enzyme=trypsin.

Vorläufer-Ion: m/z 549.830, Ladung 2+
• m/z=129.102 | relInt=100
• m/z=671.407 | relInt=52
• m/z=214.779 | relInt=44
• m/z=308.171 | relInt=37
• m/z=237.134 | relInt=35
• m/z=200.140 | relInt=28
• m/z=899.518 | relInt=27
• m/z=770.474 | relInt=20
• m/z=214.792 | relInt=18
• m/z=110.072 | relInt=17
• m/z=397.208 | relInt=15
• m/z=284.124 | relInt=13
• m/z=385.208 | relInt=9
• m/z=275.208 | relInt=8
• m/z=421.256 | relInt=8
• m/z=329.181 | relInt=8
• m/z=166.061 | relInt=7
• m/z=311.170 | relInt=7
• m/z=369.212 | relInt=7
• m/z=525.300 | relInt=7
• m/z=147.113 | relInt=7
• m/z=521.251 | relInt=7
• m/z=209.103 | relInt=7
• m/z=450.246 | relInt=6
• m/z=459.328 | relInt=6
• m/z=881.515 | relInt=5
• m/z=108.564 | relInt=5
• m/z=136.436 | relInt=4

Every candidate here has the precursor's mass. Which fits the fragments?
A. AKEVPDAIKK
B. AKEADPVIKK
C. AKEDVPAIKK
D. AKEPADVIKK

A.

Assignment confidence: firm, 99%
Matched peaks: y1 +K 147.113; y2 +K 275.208; y4 +AI 459.328; y6 +PD 671.407; y7 +V 770.474; y8 +E 899.518; b2 +AK 200.140; b3 +E 329.181; b5 +VP 525.300; y1-18 129.102; y8-18 881.515; b3-18 311.170; int(PDA) 284.124; int(PDAI) 397.208